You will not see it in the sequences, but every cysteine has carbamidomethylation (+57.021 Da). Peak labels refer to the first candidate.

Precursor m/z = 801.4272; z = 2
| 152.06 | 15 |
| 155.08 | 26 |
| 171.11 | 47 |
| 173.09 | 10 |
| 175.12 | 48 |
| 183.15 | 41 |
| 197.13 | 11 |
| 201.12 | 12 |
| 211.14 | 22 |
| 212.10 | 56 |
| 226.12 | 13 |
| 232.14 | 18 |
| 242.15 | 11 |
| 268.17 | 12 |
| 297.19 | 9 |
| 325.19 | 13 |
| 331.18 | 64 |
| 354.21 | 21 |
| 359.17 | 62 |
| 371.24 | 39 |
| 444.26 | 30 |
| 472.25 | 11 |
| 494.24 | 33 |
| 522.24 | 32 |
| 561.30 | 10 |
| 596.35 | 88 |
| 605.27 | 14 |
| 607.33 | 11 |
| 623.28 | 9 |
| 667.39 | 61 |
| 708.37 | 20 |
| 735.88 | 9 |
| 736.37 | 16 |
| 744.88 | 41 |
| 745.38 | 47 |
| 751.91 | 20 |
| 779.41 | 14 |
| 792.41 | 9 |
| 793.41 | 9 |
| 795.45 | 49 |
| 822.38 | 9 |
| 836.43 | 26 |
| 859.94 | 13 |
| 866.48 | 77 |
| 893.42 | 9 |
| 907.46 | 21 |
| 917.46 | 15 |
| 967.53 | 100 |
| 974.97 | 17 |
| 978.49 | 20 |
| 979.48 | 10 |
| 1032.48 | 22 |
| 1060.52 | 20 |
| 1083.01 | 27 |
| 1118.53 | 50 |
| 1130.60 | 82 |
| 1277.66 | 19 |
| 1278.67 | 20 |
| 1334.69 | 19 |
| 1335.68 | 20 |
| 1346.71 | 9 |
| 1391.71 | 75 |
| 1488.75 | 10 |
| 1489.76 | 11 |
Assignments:
y1 175.12
y3 371.24
y5 596.35
y6 667.39
y7 795.45
y8 866.48
y9 967.53
y10 1130.60
y11 1277.66
y12 1334.69
y13 1391.71
y14 1488.75
y14++ 744.88
b2 211.14
b3 268.17
b4 325.19
b5 472.25
y3-NH3 354.21
y14-H2O++ 735.88
b9-H2O 917.46
a2 183.15
a4 297.19
a5 444.26
PG internal 155.08
TA internal 173.09
PV internal 197.13
PGG internal 212.10
PQ internal 226.12
PGGF internal 359.17
PGGFY internal 522.24
PGGFYT internal 623.28
y14++ 13C 745.38
y11 13C 1278.67
y14 13C 1489.76
Sequence: LPGGFYTAQAPQPVR - confident
Chemical formula: C74H112N20O20 | Calculated monoisotopic mass: 1600.8362 Da | Intensity explained: 67% | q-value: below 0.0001 | Precursor neutral mass: 1600.840 Da

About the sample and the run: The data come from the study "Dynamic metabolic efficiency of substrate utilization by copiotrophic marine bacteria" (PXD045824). Species listed for the study: Alteromonas macleodii and Ruegeria pomeroyi DSS-3. Sample details: strain: DSS-3; material: cells; medium: glucose + acetate. Peptides were generated by digestion with trypsin. Instrument = Orbitrap Fusion.